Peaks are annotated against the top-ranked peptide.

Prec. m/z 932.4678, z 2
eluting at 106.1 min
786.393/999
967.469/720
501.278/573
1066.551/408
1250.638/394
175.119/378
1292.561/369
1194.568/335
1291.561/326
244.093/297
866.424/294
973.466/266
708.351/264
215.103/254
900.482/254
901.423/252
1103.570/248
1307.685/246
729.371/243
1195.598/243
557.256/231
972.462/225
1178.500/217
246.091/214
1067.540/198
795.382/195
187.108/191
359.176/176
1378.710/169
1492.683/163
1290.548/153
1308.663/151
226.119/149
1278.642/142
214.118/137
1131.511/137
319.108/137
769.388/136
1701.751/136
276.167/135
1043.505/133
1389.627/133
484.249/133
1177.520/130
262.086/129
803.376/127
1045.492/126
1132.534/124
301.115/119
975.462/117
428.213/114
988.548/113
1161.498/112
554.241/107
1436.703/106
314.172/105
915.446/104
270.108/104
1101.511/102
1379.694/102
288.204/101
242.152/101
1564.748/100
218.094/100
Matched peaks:
175.119  y1
187.108  a2
215.103  b2
276.167  y2
314.172  b3
428.213  b4
557.256  b5
708.351  y6
795.382  y7
866.424  y8
967.469  y9
1307.685  y12
Top hit: DVVNELQVTASPGFMTR (secure)
Modified residues: none; Elemental formula: C80H130N22O27S; Precursor error: +0.8 ppm; Matched intensity: 23%; Backbone bonds with an ion: 10 of 16; Species: Cupriavidus metallidurans; Residues the ladder does not order: D1-V2, L6-V8, P12-M15
Probably mixed in: NM(ox)ITGAAQMDGAILVC(cam)SAADGPMPQTR [z=3] - b2 262.086, y4 501.278, y6 729.371, y7 786.393, b8 803.376, y8 901.423, y9 972.462, y13 1389.627

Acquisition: Sample: Cupriavidus metallidurans CH34. Sample details: medium: Tris-buffered mineral salt medium with sodium gluconate. Proteins were proteolysed with trypsin. Instrument: Orbitrap Exploris 480; fragmentation: HCD.